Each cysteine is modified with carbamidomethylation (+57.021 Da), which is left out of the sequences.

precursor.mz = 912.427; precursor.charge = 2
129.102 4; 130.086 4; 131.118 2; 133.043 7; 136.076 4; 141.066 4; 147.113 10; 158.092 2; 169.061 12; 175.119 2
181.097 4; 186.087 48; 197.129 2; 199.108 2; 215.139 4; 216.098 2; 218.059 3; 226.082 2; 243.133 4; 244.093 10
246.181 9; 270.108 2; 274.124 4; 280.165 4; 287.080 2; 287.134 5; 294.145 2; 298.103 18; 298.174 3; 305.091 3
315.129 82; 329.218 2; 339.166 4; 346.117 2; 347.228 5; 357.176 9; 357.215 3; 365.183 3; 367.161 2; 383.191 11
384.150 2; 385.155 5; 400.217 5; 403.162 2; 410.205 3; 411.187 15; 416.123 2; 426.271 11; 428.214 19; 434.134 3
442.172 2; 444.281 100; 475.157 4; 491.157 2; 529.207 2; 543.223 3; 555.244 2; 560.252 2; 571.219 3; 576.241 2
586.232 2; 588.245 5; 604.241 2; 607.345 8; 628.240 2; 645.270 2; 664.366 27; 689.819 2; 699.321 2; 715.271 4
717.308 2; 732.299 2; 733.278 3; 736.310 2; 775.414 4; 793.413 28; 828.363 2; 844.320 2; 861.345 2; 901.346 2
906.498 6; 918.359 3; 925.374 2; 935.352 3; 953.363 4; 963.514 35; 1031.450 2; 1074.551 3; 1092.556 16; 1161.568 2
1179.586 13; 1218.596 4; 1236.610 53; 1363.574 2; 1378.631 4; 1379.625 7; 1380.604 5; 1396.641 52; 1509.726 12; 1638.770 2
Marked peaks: y1 147.11, y2 246.18, y3 347.23, y4 444.28, y5 607.35, y6 664.37, y7 793.41, y8 906.50, y9 963.51, y10 1092.56, y11 1179.59, y12 1236.61, y13 1396.64, y14 1509.73, y15 1638.77, b2 186.09, b3 315.13, b4 428.21, b5 588.25, b6 645.27, b7 732.30, b8 861.35, b9 918.36, b10 1031.45, y1-H2O 129.10, y1-NH3 130.09, y3-H2O 329.22, y4-H2O 426.27, y10-H2O 1074.55, y11-H2O 1161.57, y12-H2O 1218.60, y13-H2O 1378.63, y13-NH3 1379.63, y13-H2O++ 689.82, b2-NH3 169.06, b3-NH3 298.10, b4-H2O 410.21, b4-NH3 411.19, b5-NH3 571.22, b6-NH3 628.24, b7-NH3 715.27, b8-NH3 844.32, a2 158.09, a3 287.13, a4 400.22, a5 560.25, int(PT-H2O) 181.10, int(PT) 199.11, int(EL-CO) 215.14, int(NE-CO) 216.10, int(CG) 218.06, int(NE-H2O) 226.08, int(EL) 243.13, int(NE) 244.09, int(LC) 274.12, int(PTV-H2O) 280.17, int(CGS-H2O) 287.08, int(PTV) 298.17, int(CGS) 305.09, int(NEL-H2O) 339.17, int(NEL) 357.18, int(ELC-H2O) 385.16, int(ELC) 403.16, int(CGSE) 434.13, C(cam) immonium 133.04, Y immonium 136.08
Proposed sequence: ANELCGSEGIEGYPTVK (0.98)
Modifications: only the fixed ones; Formula: C77H122N20O29S; Theoretical neutral mass: 1822.8407 Da; Bond coverage: 15 of 16; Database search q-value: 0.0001; Source protein: Protein disulfide isomerase PDI3 (GL50803_0014670, E2RTT4); Stretches of unproven order: A1-N2

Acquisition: In terms of species, the sample is from Giardia lamblia ATCC 50803. Trophozoites grown to 80% confluence in TYI-S-33, PBS-washed pellets lysed in octyl glucopyranoside/6 M urea, reduced, alkylated, on-filter trypsin digest; label-free 150 min C18 reversed-phase gradient on Q Exactive Plus Orbitrap. Sample conditions: material: trophozoite cells; medium: TYI-S-33; strain: WB-C6; genotype: parental, metronidazole sensitive. Digestion of the proteins employed trypsin. Recorded with HCD fragmentation (instrument: Q Exactive Plus).